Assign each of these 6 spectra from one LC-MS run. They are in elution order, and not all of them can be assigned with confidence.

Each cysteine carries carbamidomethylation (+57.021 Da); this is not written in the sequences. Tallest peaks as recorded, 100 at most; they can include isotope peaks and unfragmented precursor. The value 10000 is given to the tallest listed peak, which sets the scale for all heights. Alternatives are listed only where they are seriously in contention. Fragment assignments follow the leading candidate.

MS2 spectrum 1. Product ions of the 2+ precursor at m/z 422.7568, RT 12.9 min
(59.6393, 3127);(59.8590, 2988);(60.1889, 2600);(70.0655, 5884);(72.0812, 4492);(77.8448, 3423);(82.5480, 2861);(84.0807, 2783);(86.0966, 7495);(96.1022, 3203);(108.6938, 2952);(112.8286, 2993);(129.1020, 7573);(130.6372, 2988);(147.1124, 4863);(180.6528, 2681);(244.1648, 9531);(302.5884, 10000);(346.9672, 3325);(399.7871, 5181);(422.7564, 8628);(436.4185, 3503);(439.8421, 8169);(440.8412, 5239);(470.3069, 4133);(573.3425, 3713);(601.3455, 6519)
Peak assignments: no assignments
Peptide candidates: not identified

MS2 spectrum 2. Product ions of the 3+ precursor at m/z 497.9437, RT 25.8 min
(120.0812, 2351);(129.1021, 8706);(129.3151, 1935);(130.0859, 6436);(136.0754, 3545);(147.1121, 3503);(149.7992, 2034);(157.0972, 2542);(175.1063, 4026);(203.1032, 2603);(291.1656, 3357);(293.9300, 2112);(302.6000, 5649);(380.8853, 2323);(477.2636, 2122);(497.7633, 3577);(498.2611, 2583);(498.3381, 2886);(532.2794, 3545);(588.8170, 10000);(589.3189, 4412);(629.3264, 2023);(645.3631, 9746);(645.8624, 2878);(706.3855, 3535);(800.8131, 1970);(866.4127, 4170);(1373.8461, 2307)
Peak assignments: y10++ 588.82; y11++ 645.36; y1-H2O 129.10; y1-NH3 130.09; y10++ iso1 589.32; a2 175.11; imm Y 136.08; y9++ 532.28; y1 147.11; y3 291.17; y11++ iso1 645.86; b2 203.10
Peptide candidates:
- TTIIVREPYQSGK - 90%

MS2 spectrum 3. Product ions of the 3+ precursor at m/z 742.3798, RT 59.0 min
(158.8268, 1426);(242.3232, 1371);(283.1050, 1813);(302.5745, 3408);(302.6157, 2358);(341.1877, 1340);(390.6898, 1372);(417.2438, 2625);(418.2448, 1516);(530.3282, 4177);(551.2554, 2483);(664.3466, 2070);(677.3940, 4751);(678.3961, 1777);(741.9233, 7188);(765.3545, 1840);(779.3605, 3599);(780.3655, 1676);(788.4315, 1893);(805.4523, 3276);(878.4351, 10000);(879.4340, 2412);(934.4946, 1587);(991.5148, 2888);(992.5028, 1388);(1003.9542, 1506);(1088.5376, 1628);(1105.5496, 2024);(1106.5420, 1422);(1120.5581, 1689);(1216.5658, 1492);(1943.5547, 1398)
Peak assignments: no assignments
Peptide candidates: unassigned

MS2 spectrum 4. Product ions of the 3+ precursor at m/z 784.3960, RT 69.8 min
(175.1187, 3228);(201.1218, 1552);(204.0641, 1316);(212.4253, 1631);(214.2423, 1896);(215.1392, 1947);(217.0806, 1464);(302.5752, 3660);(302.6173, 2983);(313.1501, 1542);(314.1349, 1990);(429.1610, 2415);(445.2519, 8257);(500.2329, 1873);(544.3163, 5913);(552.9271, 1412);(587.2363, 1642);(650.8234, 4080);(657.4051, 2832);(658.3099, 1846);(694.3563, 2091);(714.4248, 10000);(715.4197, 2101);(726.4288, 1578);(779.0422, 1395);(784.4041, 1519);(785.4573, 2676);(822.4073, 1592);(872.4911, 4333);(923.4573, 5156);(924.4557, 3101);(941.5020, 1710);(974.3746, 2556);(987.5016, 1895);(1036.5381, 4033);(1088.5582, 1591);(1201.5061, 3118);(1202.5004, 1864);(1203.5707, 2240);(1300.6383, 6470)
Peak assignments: y7 714.42; y4 445.25; y13 1300.64; y5 544.32; y9 872.49; y13++ 650.82; y1 175.12; y6 657.41; internal PDTD 429.16; y12 1203.57; internal PDT 314.13; internal TI 215.14; y10 987.50; b5-H2O 500.23; y11 1088.56; b2 201.12
Peptide candidates:
- ISSETIFTTAPDTDSAGLVGVNR - 90%
Probably co-isolated: ESLHDDYNLNIITQTTSMVR, charge 3, m/z 784.05; its peaks: b2 217.08; y6 694.36; y7 822.41; y8 923.46; b8 974.37; y9 1036.54; b10 1201.51

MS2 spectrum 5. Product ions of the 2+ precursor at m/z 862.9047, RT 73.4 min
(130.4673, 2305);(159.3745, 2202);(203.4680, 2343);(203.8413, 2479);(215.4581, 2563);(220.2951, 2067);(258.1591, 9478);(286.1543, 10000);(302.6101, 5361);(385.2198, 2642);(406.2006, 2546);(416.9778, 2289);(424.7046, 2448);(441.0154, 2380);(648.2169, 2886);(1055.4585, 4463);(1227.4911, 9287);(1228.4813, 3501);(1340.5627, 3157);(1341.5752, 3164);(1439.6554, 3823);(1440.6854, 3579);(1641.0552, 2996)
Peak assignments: b2 286.15; a2 258.16; y11 1227.49; y9 1055.46; y13 1439.66; y12 iso1 1341.58; y12 1340.56; b3 385.22; y4 406.20
Peptide candidates:
- WVVIGDWNYGEGSSR - 90%

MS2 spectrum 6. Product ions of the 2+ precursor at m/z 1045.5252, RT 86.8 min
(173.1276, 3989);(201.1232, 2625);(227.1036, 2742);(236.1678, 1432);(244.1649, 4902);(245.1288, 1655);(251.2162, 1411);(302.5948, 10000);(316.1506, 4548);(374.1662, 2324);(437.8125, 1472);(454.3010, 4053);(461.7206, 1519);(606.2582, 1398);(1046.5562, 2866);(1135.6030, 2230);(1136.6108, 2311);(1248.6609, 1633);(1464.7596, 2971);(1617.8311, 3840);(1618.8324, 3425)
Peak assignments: y2 244.16; b3 316.15; y4 454.30; a2 173.13; y12 1464.76; b2 201.12; y9 iso1 1136.61; y9 1135.60
Peptide candidates:
- TVDYFSEIFEIEYPLPK - 90%

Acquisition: Sample origin: Aspergillus brasiliensis CBS 101740. Shotgun proteomics compared Aspergillus brasiliensis conidia exposed to a high-fluence pulsed-light treatment (xenon lamp) with untreated conidia, to assess molecular alterations such as oxidative damage. Four biological replicates per condition, label-free. Experimental condition: strain: CBS 101740; material: conidia; treatment: untreated control; dose: 0 J/cm2. Digestion protease: trypsin. Note that the instrument was Q Exactive HF.